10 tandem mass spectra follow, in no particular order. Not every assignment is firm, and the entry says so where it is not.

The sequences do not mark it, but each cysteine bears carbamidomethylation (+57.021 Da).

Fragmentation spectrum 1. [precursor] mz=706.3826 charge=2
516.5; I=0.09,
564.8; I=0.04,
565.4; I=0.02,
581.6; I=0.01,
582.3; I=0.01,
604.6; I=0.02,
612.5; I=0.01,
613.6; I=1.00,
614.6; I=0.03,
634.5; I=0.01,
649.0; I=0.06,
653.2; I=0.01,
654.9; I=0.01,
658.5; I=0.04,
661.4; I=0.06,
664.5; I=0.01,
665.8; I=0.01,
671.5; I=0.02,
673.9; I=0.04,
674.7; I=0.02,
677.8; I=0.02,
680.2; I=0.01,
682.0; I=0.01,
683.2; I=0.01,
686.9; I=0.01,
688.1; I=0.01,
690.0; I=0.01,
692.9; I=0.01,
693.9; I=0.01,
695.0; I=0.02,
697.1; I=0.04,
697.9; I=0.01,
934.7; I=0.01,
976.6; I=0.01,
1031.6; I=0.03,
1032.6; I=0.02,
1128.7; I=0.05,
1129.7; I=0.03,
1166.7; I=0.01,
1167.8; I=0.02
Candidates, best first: {"DAPPPPPPEAAKPK": "85%", "something else": "15%"}
Molecular formula: C65H102N16O19; Calculated monoisotopic mass: 1410.7507 Da; Share of listed intensity explained: 69%; Protein match: MI domain-containing protein (CHLRE_17g696250v5, A0A2K3CNL9)
Explained peaks:
516.5; I=0.09 y10++,
564.8; I=0.04 y11++,
565.4; I=0.02 unknown,
581.6; I=0.01 unknown,
582.3; I=0.01 unknown,
604.6; I=0.02 unknown,
612.5; I=0.01 unknown,
613.6; I=1.00 y12++,
614.6; I=0.03 unknown,
634.5; I=0.01 unknown,
649.0; I=0.06 y13++,
653.2; I=0.01 unknown,
654.9; I=0.01 unknown,
658.5; I=0.04 unknown,
661.4; I=0.06 unknown,
664.5; I=0.01 unknown,
665.8; I=0.01 unknown,
671.5; I=0.02 unknown,
673.9; I=0.04 unknown,
674.7; I=0.02 unknown,
677.8; I=0.02 unknown,
680.2; I=0.01 unknown,
682.0; I=0.01 unknown,
683.2; I=0.01 unknown,
686.9; I=0.01 unknown,
688.1; I=0.01 unknown,
690.0; I=0.01 unknown,
692.9; I=0.01 unknown,
693.9; I=0.01 unknown,
695.0; I=0.02 unknown,
697.1; I=0.04 unknown,
697.9; I=0.01 unknown,
934.7; I=0.01 unknown,
976.6; I=0.01 unknown,
1031.6; I=0.03 y10,
1032.6; I=0.02 y10 13C,
1128.7; I=0.05 y11,
1129.7; I=0.03 y11 13C,
1166.7; I=0.01 unknown,
1167.8; I=0.02 unknown

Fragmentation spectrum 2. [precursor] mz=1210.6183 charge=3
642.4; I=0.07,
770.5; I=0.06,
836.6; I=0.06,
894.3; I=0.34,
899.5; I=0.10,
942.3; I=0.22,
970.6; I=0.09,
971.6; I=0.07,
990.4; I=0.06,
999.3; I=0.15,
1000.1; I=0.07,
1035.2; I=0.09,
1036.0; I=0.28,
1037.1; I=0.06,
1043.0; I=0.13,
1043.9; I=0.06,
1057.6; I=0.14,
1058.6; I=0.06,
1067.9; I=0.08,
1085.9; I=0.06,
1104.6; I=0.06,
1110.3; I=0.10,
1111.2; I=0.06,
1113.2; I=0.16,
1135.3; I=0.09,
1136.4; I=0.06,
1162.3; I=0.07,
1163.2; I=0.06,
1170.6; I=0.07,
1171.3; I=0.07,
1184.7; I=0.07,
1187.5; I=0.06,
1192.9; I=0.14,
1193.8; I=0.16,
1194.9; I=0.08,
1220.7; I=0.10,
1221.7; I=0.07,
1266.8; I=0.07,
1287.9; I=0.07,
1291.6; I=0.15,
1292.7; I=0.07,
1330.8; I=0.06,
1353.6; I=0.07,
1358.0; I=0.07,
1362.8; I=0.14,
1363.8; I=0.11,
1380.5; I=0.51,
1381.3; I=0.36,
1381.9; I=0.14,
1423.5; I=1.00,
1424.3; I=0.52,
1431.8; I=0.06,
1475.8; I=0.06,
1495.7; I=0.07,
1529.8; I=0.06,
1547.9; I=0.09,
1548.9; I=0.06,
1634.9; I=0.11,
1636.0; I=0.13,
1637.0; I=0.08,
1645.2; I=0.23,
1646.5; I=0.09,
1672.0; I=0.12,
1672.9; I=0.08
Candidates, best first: no confident match

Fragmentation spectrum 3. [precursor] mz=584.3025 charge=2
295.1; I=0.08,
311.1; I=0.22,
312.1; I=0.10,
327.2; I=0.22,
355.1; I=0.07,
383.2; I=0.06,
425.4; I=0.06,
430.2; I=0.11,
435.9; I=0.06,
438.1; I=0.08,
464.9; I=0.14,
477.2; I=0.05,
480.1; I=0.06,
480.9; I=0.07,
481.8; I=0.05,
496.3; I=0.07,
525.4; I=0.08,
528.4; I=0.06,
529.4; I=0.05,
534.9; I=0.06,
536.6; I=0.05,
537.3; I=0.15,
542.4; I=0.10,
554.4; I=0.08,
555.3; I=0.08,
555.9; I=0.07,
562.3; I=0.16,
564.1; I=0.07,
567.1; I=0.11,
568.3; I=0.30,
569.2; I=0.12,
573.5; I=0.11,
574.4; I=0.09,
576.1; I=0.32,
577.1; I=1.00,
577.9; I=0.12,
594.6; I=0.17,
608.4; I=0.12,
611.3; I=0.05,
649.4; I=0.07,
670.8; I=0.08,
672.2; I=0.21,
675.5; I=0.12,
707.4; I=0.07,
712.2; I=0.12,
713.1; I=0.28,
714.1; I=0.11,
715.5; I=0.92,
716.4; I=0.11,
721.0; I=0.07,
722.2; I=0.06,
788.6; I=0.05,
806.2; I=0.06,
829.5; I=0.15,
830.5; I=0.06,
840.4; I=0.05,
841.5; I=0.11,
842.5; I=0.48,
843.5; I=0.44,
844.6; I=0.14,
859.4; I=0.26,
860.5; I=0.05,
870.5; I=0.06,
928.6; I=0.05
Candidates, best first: unidentified

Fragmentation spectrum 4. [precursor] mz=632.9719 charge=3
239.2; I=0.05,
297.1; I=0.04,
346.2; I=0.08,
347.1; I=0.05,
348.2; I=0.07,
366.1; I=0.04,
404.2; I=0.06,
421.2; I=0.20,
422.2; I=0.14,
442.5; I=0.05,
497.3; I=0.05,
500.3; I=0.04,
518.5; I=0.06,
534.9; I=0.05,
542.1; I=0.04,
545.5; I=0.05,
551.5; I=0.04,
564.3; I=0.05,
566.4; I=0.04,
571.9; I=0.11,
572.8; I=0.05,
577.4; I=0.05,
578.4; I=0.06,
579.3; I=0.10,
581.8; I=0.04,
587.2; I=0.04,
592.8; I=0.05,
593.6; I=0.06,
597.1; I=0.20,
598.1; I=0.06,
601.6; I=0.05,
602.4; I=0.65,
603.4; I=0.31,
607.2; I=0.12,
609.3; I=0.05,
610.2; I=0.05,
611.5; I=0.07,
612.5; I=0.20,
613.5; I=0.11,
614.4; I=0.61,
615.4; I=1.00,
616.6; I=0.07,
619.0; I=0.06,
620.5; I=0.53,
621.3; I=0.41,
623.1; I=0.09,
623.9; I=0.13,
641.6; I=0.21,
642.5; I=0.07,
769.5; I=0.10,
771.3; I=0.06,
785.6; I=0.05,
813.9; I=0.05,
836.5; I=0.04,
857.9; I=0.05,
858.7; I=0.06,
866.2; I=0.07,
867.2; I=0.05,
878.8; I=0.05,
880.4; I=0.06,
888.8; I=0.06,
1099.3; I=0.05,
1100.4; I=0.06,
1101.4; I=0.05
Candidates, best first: no peptide assigned

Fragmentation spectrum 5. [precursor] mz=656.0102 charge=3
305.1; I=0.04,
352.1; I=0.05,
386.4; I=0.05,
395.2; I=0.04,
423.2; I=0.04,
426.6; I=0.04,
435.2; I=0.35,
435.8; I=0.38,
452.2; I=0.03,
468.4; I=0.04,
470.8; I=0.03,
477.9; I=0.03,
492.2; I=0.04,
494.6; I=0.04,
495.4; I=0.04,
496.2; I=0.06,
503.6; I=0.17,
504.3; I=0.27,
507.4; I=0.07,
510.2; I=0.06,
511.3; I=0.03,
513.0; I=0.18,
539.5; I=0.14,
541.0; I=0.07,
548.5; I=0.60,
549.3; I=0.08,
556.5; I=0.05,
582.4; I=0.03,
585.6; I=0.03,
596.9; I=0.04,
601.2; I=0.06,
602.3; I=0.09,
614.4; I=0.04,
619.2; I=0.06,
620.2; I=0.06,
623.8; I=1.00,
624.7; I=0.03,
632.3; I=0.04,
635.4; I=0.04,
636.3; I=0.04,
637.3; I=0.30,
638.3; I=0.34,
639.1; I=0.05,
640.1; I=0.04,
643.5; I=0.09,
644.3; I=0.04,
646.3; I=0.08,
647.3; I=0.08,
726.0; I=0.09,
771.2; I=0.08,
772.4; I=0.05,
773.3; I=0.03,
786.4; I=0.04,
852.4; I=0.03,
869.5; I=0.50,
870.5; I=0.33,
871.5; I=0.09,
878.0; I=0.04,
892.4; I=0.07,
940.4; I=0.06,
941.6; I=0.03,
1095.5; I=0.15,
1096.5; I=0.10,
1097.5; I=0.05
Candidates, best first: unidentified

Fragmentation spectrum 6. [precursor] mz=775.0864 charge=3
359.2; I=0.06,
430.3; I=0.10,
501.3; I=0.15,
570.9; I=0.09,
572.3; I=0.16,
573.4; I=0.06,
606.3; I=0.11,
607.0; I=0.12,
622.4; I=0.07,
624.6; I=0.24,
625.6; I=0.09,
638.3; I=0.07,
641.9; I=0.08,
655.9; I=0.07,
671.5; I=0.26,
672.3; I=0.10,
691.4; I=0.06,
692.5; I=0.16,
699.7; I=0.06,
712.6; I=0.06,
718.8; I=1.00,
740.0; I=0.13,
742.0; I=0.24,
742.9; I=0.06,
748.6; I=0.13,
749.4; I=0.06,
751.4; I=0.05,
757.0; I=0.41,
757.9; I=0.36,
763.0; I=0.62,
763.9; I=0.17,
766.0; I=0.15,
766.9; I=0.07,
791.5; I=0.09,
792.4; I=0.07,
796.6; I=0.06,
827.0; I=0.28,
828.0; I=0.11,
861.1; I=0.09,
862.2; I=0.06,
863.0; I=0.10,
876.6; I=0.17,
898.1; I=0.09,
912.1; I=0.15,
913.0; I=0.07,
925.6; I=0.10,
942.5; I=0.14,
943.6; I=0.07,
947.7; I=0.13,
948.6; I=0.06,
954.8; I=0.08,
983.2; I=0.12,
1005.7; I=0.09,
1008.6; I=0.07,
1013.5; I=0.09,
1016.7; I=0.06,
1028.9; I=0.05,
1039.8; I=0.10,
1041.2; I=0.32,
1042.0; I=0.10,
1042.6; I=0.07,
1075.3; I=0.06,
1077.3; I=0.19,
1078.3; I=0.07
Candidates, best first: {"AVPPEPHSAPDLVAGDVVAAALAR": "99%"}
Molecular formula: C103H167N29O32; Calculated monoisotopic mass: 2322.2332 Da; Share of listed intensity explained: 30%; Protein match: Uncharacterized protein (CHLRE_10g425700v5, A0A2K3D9G6)
Explained peaks:
359.2; I=0.06 y3,
430.3; I=0.10 y4,
501.3; I=0.15 y5,
570.9; I=0.09 unknown,
572.3; I=0.16 y6,
573.4; I=0.06 unknown,
606.3; I=0.11 b12++,
607.0; I=0.12 unknown,
622.4; I=0.07 unknown,
624.6; I=0.24 unknown,
625.6; I=0.09 unknown,
638.3; I=0.07 unknown,
641.9; I=0.08 unknown,
655.9; I=0.07 b13++,
671.5; I=0.26 y7,
672.3; I=0.10 y7 13C,
691.4; I=0.06 b14++,
692.5; I=0.16 unknown,
699.7; I=0.06 unknown,
712.6; I=0.06 unknown,
718.8; I=1.00 unknown,
740.0; I=0.13 unknown,
742.0; I=0.24 unknown,
742.9; I=0.06 unknown,
748.6; I=0.13 unknown,
749.4; I=0.06 unknown,
751.4; I=0.05 unknown,
757.0; I=0.41 unknown,
757.9; I=0.36 unknown,
763.0; I=0.62 unknown,
763.9; I=0.17 unknown,
766.0; I=0.15 unknown,
766.9; I=0.07 unknown,
791.5; I=0.09 unknown,
792.4; I=0.07 unknown,
796.6; I=0.06 unknown,
827.0; I=0.28 b17++,
828.0; I=0.11 unknown,
861.1; I=0.09 unknown,
862.2; I=0.06 unknown,
863.0; I=0.10 unknown,
876.6; I=0.17 b18++,
898.1; I=0.09 unknown,
912.1; I=0.15 b19++,
913.0; I=0.07 unknown,
925.6; I=0.10 unknown,
942.5; I=0.14 y10,
943.6; I=0.07 y10 13C,
947.7; I=0.13 b20++,
948.6; I=0.06 unknown,
954.8; I=0.08 unknown,
983.2; I=0.12 b21++,
1005.7; I=0.09 unknown,
1008.6; I=0.07 unknown,
1013.5; I=0.09 y11,
1016.7; I=0.06 unknown,
1028.9; I=0.05 y21++,
1039.8; I=0.10 b22++,
1041.2; I=0.32 unknown,
1042.0; I=0.10 unknown,
1042.6; I=0.07 unknown,
1075.3; I=0.06 b23++,
1077.3; I=0.19 y22++,
1078.3; I=0.07 unknown

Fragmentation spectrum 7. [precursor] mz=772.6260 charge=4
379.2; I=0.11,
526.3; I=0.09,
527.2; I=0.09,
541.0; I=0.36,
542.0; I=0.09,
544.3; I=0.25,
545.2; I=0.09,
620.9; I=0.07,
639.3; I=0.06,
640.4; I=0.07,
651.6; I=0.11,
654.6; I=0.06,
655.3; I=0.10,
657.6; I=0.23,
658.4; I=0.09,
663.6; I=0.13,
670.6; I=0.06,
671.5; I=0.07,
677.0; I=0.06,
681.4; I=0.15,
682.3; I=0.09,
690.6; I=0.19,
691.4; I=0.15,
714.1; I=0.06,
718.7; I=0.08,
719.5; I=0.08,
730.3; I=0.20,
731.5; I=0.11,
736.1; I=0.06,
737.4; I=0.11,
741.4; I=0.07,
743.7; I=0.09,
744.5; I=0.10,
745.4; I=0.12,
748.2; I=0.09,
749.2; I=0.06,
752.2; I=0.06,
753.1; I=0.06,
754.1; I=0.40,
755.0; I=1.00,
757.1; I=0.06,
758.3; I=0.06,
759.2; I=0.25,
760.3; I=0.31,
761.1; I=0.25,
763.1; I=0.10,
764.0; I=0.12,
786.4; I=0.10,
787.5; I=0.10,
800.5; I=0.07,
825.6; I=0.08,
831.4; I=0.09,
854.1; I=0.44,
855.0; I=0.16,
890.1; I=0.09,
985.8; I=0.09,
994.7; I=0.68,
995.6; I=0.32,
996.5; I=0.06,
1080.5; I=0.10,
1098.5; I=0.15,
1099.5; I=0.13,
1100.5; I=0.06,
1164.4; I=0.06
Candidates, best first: unknown

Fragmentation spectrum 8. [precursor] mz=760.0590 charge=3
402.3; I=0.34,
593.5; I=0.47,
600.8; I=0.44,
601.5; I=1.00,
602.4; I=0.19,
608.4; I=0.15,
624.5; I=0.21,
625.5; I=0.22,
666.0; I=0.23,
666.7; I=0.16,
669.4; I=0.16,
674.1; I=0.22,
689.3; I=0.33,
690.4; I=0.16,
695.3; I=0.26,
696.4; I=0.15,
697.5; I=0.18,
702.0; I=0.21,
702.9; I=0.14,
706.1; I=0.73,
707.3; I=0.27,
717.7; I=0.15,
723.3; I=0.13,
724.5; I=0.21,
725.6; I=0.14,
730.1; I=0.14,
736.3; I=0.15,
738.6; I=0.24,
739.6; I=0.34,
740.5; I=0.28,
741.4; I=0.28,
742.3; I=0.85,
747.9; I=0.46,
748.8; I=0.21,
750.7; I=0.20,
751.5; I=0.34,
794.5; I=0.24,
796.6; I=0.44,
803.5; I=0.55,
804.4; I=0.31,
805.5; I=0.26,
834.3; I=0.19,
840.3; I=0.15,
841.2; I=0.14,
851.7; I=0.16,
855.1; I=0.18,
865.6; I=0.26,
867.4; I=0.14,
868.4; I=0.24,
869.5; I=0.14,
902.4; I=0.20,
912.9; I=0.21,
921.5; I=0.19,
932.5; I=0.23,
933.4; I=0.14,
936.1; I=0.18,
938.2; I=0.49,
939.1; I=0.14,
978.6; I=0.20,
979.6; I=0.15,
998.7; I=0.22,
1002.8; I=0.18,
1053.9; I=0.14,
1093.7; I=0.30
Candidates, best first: {"GVLNWVAQPQPGVEPPSFEAR": "90%"}
Molecular formula: C104H156N28O30; Calculated monoisotopic mass: 2277.1542 Da; Share of listed intensity explained: 27%; Protein match: glutamine--tRNA ligase (CHLRE_14g614900v5, A0A2K3CXL9)
Explained peaks:
402.3; I=0.34 y7++,
593.5; I=0.47 y11++,
600.8; I=0.44 unknown,
601.5; I=1.00 unknown,
602.4; I=0.19 unknown,
608.4; I=0.15 unknown,
624.5; I=0.21 b12++,
625.5; I=0.22 unknown,
666.0; I=0.23 unknown,
666.7; I=0.16 unknown,
669.4; I=0.16 b6,
674.1; I=0.22 b13++,
689.3; I=0.33 unknown,
690.4; I=0.16 unknown,
695.3; I=0.26 unknown,
696.4; I=0.15 unknown,
697.5; I=0.18 unknown,
702.0; I=0.21 unknown,
702.9; I=0.14 unknown,
706.1; I=0.73 y13++,
707.3; I=0.27 unknown,
717.7; I=0.15 unknown,
723.3; I=0.13 unknown,
724.5; I=0.21 unknown,
725.6; I=0.14 unknown,
730.1; I=0.14 unknown,
736.3; I=0.15 unknown,
738.6; I=0.24 b14++,
739.6; I=0.34 unknown,
740.5; I=0.28 unknown,
741.4; I=0.28 unknown,
742.3; I=0.85 unknown,
747.9; I=0.46 unknown,
748.8; I=0.21 unknown,
750.7; I=0.20 unknown,
751.5; I=0.34 unknown,
794.5; I=0.24 unknown,
796.6; I=0.44 unknown,
803.5; I=0.55 y7,
804.4; I=0.31 y7 13C,
805.5; I=0.26 unknown,
834.3; I=0.19 unknown,
840.3; I=0.15 unknown,
841.2; I=0.14 unknown,
851.7; I=0.16 unknown,
855.1; I=0.18 y16++,
865.6; I=0.26 unknown,
867.4; I=0.14 unknown,
868.4; I=0.24 b8,
869.5; I=0.14 b8 13C,
902.4; I=0.20 unknown,
912.9; I=0.21 unknown,
921.5; I=0.19 unknown,
932.5; I=0.23 y8,
933.4; I=0.14 y8 13C,
936.1; I=0.18 unknown,
938.2; I=0.49 unknown,
939.1; I=0.14 unknown,
978.6; I=0.20 unknown,
979.6; I=0.15 unknown,
998.7; I=0.22 unknown,
1002.8; I=0.18 unknown,
1053.9; I=0.14 unknown,
1093.7; I=0.30 b10

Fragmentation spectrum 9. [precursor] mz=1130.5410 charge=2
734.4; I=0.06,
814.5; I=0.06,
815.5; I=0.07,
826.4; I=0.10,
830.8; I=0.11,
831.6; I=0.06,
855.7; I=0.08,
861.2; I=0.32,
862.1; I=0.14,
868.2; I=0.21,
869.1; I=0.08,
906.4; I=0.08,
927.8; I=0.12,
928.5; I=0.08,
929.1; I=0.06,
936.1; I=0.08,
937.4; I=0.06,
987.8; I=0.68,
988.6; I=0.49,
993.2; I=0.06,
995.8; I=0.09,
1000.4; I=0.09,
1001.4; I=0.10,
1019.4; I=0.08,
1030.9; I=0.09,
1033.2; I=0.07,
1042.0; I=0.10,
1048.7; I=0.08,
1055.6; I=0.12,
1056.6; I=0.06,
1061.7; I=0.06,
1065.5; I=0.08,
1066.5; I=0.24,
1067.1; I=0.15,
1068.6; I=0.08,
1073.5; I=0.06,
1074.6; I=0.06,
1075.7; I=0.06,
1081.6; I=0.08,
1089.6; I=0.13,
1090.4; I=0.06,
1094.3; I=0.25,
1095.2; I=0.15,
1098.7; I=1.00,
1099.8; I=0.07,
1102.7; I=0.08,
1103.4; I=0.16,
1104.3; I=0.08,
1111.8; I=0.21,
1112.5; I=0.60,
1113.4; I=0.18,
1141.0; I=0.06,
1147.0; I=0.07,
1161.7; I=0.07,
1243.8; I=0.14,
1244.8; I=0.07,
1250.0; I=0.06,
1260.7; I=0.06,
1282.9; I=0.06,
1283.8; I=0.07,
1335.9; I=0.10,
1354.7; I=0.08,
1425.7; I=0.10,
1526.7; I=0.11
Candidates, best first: {"ISGGFM(ox)EFDKLIATPDM(ox)MPK": "50%", "ISGGFM(ox)EFDKLIATPDMM(ox)PK": "40%"}
The site of the modification is ambiguous.
Protein match: Ribosomal protein (CHLRE_02g088900v5, A8I8Z4)
Explained peaks for the first candidate:
734.4; I=0.06 y6,
814.5; I=0.06 unknown,
815.5; I=0.07 unknown,
826.4; I=0.10 y14++,
830.8; I=0.11 unknown,
831.6; I=0.06 unknown,
855.7; I=0.08 unknown,
861.2; I=0.32 unknown,
862.1; I=0.14 unknown,
868.2; I=0.21 unknown,
869.1; I=0.08 unknown,
906.4; I=0.08 y8,
927.8; I=0.12 unknown,
928.5; I=0.08 unknown,
929.1; I=0.06 unknown,
936.1; I=0.08 unknown,
937.4; I=0.06 unknown,
987.8; I=0.68 unknown,
988.6; I=0.49 unknown,
993.2; I=0.06 unknown,
995.8; I=0.09 unknown,
1000.4; I=0.09 b9,
1001.4; I=0.10 y9-H2O,
1019.4; I=0.08 y9,
1030.9; I=0.09 unknown,
1033.2; I=0.07 unknown,
1042.0; I=0.10 unknown,
1048.7; I=0.08 unknown,
1055.6; I=0.12 unknown,
1056.6; I=0.06 unknown,
1061.7; I=0.06 unknown,
1065.5; I=0.08 unknown,
1066.5; I=0.24 unknown,
1067.1; I=0.15 unknown,
1068.6; I=0.08 unknown,
1073.5; I=0.06 unknown,
1074.6; I=0.06 unknown,
1075.7; I=0.06 unknown,
1081.6; I=0.08 unknown,
1089.6; I=0.13 unknown,
1090.4; I=0.06 unknown,
1094.3; I=0.25 unknown,
1095.2; I=0.15 unknown,
1098.7; I=1.00 unknown,
1099.8; I=0.07 unknown,
1102.7; I=0.08 unknown,
1103.4; I=0.16 unknown,
1104.3; I=0.08 unknown,
1111.8; I=0.21 unknown,
1112.5; I=0.60 unknown,
1113.4; I=0.18 unknown,
1141.0; I=0.06 unknown,
1147.0; I=0.07 unknown,
1161.7; I=0.07 unknown,
1243.8; I=0.14 unknown,
1244.8; I=0.07 unknown,
1250.0; I=0.06 unknown,
1260.7; I=0.06 y11,
1282.9; I=0.06 unknown,
1283.8; I=0.07 unknown,
1335.9; I=0.10 unknown,
1354.7; I=0.08 b12,
1425.7; I=0.10 b13,
1526.7; I=0.11 b14

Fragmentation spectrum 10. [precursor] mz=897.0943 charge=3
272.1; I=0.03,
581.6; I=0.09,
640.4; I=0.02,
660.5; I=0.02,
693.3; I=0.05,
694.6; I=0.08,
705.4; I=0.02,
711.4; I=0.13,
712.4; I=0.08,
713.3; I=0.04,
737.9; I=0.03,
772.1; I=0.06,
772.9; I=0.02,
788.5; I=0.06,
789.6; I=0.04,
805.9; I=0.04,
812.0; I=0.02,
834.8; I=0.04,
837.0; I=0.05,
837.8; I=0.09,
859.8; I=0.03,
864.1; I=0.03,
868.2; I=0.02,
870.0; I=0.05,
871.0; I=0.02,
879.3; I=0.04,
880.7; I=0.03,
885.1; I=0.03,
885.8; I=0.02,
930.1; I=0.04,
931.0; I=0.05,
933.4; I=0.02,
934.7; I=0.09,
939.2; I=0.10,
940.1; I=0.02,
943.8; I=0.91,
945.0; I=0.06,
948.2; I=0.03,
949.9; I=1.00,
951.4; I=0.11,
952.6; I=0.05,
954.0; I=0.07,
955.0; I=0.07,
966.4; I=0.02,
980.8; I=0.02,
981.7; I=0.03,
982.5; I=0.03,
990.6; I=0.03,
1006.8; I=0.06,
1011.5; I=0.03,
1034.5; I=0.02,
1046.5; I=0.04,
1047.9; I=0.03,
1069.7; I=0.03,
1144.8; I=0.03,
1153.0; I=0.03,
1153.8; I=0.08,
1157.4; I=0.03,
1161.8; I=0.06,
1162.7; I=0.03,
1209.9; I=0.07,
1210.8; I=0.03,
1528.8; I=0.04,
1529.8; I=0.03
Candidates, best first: {"AYNGFGTNFENSPEPIYGAQFLPR": "90%"}
Molecular formula: C124H173N31O37; Calculated monoisotopic mass: 2688.2609 Da; Share of listed intensity explained: 21%; Protein match: Uncharacterized protein (CHLRE_08g365692v5, A0A2K3DGU2)
Explained peaks:
272.1; I=0.03 y2,
581.6; I=0.09 y10++,
640.4; I=0.02 unknown,
660.5; I=0.02 y5,
693.3; I=0.05 b7-H2O,
694.6; I=0.08 unknown,
705.4; I=0.02 unknown,
711.4; I=0.13 b7,
712.4; I=0.08 b7 13C,
713.3; I=0.04 unknown,
737.9; I=0.03 y13++,
772.1; I=0.06 unknown,
772.9; I=0.02 unknown,
788.5; I=0.06 y7,
789.6; I=0.04 y7 13C,
805.9; I=0.04 unknown,
812.0; I=0.02 unknown,
834.8; I=0.04 unknown,
837.0; I=0.05 unknown,
837.8; I=0.09 unknown,
859.8; I=0.03 y15++,
864.1; I=0.03 unknown,
868.2; I=0.02 unknown,
870.0; I=0.05 b16++,
871.0; I=0.02 unknown,
879.3; I=0.04 unknown,
880.7; I=0.03 unknown,
885.1; I=0.03 unknown,
885.8; I=0.02 unknown,
930.1; I=0.04 unknown,
931.0; I=0.05 unknown,
933.4; I=0.02 unknown,
934.7; I=0.09 y8-NH3,
939.2; I=0.10 unknown,
940.1; I=0.02 unknown,
943.8; I=0.91 unknown,
945.0; I=0.06 unknown,
948.2; I=0.03 unknown,
949.9; I=1.00 unknown,
951.4; I=0.11 y8 or b17++,
952.6; I=0.05 unknown,
954.0; I=0.07 unknown,
955.0; I=0.07 unknown,
966.4; I=0.02 unknown,
980.8; I=0.02 unknown,
981.7; I=0.03 unknown,
982.5; I=0.03 unknown,
990.6; I=0.03 unknown,
1006.8; I=0.06 unknown,
1011.5; I=0.03 unknown,
1034.5; I=0.02 unknown,
1046.5; I=0.04 unknown,
1047.9; I=0.03 unknown,
1069.7; I=0.03 unknown,
1144.8; I=0.03 unknown,
1153.0; I=0.03 unknown,
1153.8; I=0.08 unknown,
1157.4; I=0.03 unknown,
1161.8; I=0.06 y10,
1162.7; I=0.03 y10 13C,
1209.9; I=0.07 unknown,
1210.8; I=0.03 unknown,
1528.8; I=0.04 b14,
1529.8; I=0.03 b14 13C

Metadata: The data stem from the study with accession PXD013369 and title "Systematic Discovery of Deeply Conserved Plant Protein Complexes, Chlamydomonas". Sample species: Chlamydomonas reinhardtii. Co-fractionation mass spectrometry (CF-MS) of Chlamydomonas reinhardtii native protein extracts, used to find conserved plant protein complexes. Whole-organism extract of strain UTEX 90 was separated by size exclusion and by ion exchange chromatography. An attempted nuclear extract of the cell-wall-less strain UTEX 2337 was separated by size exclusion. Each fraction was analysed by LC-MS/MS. Proteins were cut into peptides with trypsin. The fragment scans are low resolution (about ±0.5 m/z).